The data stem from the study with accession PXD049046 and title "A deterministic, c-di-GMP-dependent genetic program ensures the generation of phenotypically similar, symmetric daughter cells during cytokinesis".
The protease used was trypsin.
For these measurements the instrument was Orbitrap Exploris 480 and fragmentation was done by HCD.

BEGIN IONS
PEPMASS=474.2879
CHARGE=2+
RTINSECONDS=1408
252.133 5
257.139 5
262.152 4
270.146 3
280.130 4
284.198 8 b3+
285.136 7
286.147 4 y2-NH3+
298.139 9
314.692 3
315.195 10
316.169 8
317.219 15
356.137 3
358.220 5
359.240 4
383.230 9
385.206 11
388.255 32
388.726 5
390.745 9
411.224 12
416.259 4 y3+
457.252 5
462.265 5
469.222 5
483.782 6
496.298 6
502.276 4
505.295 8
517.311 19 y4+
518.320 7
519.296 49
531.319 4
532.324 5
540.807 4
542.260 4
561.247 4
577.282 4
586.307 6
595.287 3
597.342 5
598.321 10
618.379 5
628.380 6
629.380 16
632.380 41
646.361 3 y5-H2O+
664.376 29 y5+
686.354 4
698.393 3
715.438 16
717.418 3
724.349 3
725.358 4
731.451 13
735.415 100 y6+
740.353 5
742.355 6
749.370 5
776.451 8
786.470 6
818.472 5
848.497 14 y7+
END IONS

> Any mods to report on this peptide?
No.

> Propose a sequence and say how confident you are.
VLAFTLQR (0.99)

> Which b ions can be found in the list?
b3.